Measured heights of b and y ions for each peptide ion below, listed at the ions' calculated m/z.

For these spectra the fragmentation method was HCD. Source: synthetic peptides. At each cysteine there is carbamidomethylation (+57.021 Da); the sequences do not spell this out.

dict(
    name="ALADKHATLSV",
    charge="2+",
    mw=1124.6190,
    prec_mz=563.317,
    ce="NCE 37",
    MZ=np.array([118.086, 185.128, 205.118, 256.166, 318.202, 318.677, 354.195, 371.193, 404.719, 435.738, 461.261, 471.256, 499.287, 504.777, 527.798, 627.346, 636.346, 707.383, 755.441, 808.431, 870.468, 921.515, 941.505, 1008.547]),
    abundance=np.array([32, 100, 90, 8, 4, 9, 9, 8, 15, 2, 2, 4, 6, 2, 2, 12, 13, 19, 10, 24, 6, 7, 17, 2]),
    assignment=["y1", "b2", "y2", "b3", "y3", "b6²⁺", "b7²⁺", "b4", "b8²⁺", "y8²⁺", "b9²⁺", "y9²⁺", "b5", "b10²⁺", "y10²⁺", "y6", "b6", "b7", "y7", "b8", "y8", "b9", "y9", "b10"]
)

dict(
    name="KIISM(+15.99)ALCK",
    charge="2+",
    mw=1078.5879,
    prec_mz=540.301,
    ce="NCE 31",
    MZ=np.array([147.113, 242.186, 295.173, 307.143, 330.691, 355.270, 419.712, 420.228, 476.254, 491.265, 589.338, 638.300, 660.375, 725.332, 773.459, 838.416, 933.490, 951.500]),
    abundance=np.array([10, 17, 1, 32, 1, 10, 1, 8, 1, 10, 1, 7, 8, 46, 11, 100, 8, 36]),
    assignment=["y1", "b2", "b5²⁺", "y2", "b6²⁺", "b3", "y7²⁺", "y3", "y8²⁺", "y4", "b5", "y5", "b6", "y6", "b7", "y7", "b8", "y8"]
)

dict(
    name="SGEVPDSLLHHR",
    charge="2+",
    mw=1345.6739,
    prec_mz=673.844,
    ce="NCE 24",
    MZ=np.array([145.061, 175.119, 274.103, 312.178, 373.172, 381.722, 449.237, 470.225, 487.762, 537.296, 562.321, 585.251, 601.817, 630.328, 675.405, 762.437, 785.368, 877.464, 898.452, 974.517, 1035.510, 1073.585, 1172.569, 1202.628]),
    abundance=np.array([4, 5, 51, 9, 22, 3, 10, 1, 81, 22, 5, 1, 3, 2, 3, 10, 2, 5, 2, 100, 7, 2, 4, 1]),
    assignment=["b2", "y1", "b3", "y2", "b4", "y6²⁺", "y3", "b5", "y8²⁺", "y9²⁺", "y4", "b6", "y10²⁺", "y11²⁺", "y5", "y6", "b8", "y7", "b9", "y8", "b10", "y9", "b11", "y10"]
)

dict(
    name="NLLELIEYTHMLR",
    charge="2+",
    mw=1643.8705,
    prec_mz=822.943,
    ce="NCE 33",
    MZ=np.array([175.119, 228.134, 288.203, 341.218, 419.243, 470.261, 475.232, 531.774, 556.302, 583.345, 588.316, 652.837, 657.350, 696.429, 709.379, 765.921, 820.413, 949.456, 1062.540, 1175.624, 1304.667, 1417.751]),
    abundance=np.array([17, 92, 9, 69, 11, 51, 2, 3, 19, 20, 5, 6, 27, 3, 11, 2, 48, 100, 87, 62, 75, 33]),
    assignment=["y1", "b2", "y2", "b3", "y3", "b4", "y7²⁺", "y8²⁺", "y4", "b5", "y9²⁺", "y10²⁺", "y5", "b6", "y11²⁺", "y12²⁺", "y6", "y7", "y8", "y9", "y10", "y11"]
)

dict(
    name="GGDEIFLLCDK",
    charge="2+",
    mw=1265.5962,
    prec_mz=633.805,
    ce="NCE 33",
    MZ=np.array([115.050, 147.113, 230.077, 262.140, 359.120, 422.170, 472.204, 535.254, 619.272, 648.339, 732.356, 795.407, 908.491, 1037.534, 1152.561]),
    abundance=np.array([6, 6, 33, 13, 35, 56, 8, 47, 4, 37, 2, 100, 25, 5, 4]),
    assignment=["b2", "y1", "b3", "y2", "b4", "y3", "b5", "y4", "b6", "y5", "b7", "y6", "y7", "y8", "y9"]
)

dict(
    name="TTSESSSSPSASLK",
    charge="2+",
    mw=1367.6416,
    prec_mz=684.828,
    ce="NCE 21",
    MZ=np.array([147.113, 203.103, 260.197, 290.135, 347.229, 418.266, 419.177, 475.743, 505.298, 506.209, 540.264, 583.780, 593.241, 602.351, 634.304, 680.273, 689.383, 767.305, 776.415, 863.447, 950.479, 1022.427, 1079.521, 1109.459, 1166.554, 1222.543]),
    abundance=np.array([10, 73, 7, 9, 16, 3, 38, 3, 3, 23, 2, 74, 12, 64, 14, 11, 53, 14, 60, 71, 100, 5, 26, 3, 89, 3]),
    assignment=["y1", "b2", "y2", "b3", "y3", "y4", "b4", "y10²⁺", "y5", "b5", "y11²⁺", "y12²⁺", "b6", "y6", "y13²⁺", "b7", "y7", "b8", "y8", "y9", "y10", "b11", "y11", "b12", "y12", "b13"]
)

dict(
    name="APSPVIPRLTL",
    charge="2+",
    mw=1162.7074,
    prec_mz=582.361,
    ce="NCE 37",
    MZ=np.array([132.102, 169.097, 233.150, 256.129, 300.197, 353.182, 356.739, 452.250, 454.800, 498.316, 502.335, 546.842, 565.334, 599.388, 712.472, 811.540, 908.593, 995.625, 1092.678]),
    abundance=np.array([1, 36, 2, 15, 1, 2, 1, 3, 25, 2, 3, 1, 1, 100, 63, 36, 86, 66, 3]),
    assignment=["y1", "b2", "y2", "b3", "y5²⁺", "b4", "y6²⁺", "b5", "y8²⁺", "y9²⁺", "y4", "y10²⁺", "b6", "y5", "y6", "y7", "y8", "y9", "y10"]
)

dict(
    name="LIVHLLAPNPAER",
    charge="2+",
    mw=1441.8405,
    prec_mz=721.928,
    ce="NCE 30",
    MZ=np.array([175.119, 227.175, 326.244, 463.303, 472.251, 559.309, 576.387, 586.294, 608.844, 683.347, 689.471, 754.384, 760.508, 867.468, 980.552, 1117.611, 1216.680]),
    abundance=np.array([8, 17, 1, 35, 4, 38, 32, 1, 11, 58, 14, 58, 10, 100, 65, 23, 6]),
    assignment=["y1", "b2", "b3", "b4", "y4", "y10²⁺", "b5", "y5", "y11²⁺", "y6", "b6", "y7", "b7", "y8", "y9", "y10", "y11"]
)

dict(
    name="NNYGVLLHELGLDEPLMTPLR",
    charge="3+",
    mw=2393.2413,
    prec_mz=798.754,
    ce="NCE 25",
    MZ=np.array([175.119, 385.256, 414.244, 486.303, 520.762, 577.304, 605.814, 617.344, 662.356, 719.870, 730.428, 784.391, 810.924, 827.481, 954.980, 1002.053, 1071.550, 1083.585, 1241.656]),
    abundance=np.array([19, 28, 69, 37, 29, 15, 27, 32, 15, 40, 11, 80, 17, 100, 15, 26, 30, 75, 25]),
    assignment=["y1", "y3", "y7²⁺", "y4", "b9²⁺", "b10²⁺", "b11²⁺", "y5", "b12²⁺", "b13²⁺", "y6", "b14²⁺", "y14²⁺", "y7", "b17²⁺", "y18²⁺", "y9", "y19²⁺", "y11"]
)

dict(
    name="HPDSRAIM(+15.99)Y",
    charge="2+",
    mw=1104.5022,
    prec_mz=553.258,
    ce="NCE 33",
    MZ=np.array([182.081, 235.119, 329.117, 350.146, 389.204, 462.721, 484.729, 756.371, 777.400, 871.398, 968.451]),
    abundance=np.array([10, 37, 9, 2, 6, 18, 29, 39, 2, 27, 100]),
    assignment=["y1", "b2", "y2", "b3", "b7²⁺", "b8²⁺", "y8²⁺", "y6", "b7", "y7", "y8"]
)

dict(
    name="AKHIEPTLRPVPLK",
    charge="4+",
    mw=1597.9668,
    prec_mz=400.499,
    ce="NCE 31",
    MZ=np.array([147.113, 169.103, 200.139, 260.197, 290.166, 337.198, 338.692, 340.890, 349.542, 355.240, 357.250, 381.893, 389.216, 411.782, 414.915, 450.282, 462.305, 467.286, 509.984, 510.832, 523.809, 553.371, 572.335, 575.353, 579.325, 621.870, 631.895, 709.472, 822.556, 923.604, 1020.656]),
    abundance=np.array([79, 4, 16, 16, 34, 45, 4, 21, 6, 3, 45, 10, 3, 15, 7, 24, 31, 15, 3, 100, 10, 5, 4, 6, 17, 70, 3, 4, 8, 11, 3]),
    assignment=["y1", "b3²⁺", "b2", "y2", "b5²⁺", "b3", "b6²⁺", "y9³⁺", "b9³⁺", "y6²⁺", "y3", "b10³⁺", "b7²⁺", "y7²⁺", "b11³⁺", "b4", "y8²⁺", "y12³⁺", "y13³⁺", "y9²⁺", "b9²⁺", "y5", "b10²⁺", "y10²⁺", "b5", "b11²⁺", "y11²⁺", "y6", "y7", "y8", "y9"]
)

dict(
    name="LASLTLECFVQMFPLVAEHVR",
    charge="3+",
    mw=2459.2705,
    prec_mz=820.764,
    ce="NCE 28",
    MZ=np.array([175.119, 185.128, 272.160, 460.769, 486.292, 540.289, 611.326, 710.394, 823.478, 866.937, 920.531, 931.458, 1038.524, 1067.600, 1138.582, 1198.640, 1262.645, 1326.699]),
    abundance=np.array([5, 19, 12, 23, 4, 5, 21, 18, 4, 15, 100, 7, 14, 33, 12, 17, 4, 13]),
    assignment=["y1", "b2", "b3", "y8²⁺", "b5", "y4", "y5", "y6", "y7", "y14²⁺", "y8", "y15²⁺", "y17²⁺", "y9", "y19²⁺", "y10", "b11", "y11"]
)

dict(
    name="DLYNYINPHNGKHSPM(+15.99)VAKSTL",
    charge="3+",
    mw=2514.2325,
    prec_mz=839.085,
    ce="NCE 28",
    MZ=np.array([229.118, 233.150, 392.182, 448.277, 506.225, 543.784, 669.288, 693.364, 761.893, 810.420, 862.470, 867.441, 923.983, 1005.515, 1034.489, 1062.536, 1086.561, 1144.068]),
    abundance=np.array([74, 15, 32, 24, 24, 13, 45, 10, 28, 100, 27, 48, 55, 54, 12, 54, 16, 33]),
    assignment=["b2", "y2", "b3", "y4", "b4", "y10²⁺", "b5", "y13²⁺", "y14²⁺", "y15²⁺", "y8", "y16²⁺", "y17²⁺", "y18²⁺", "b18²⁺", "y19²⁺", "y10", "y20²⁺"]
)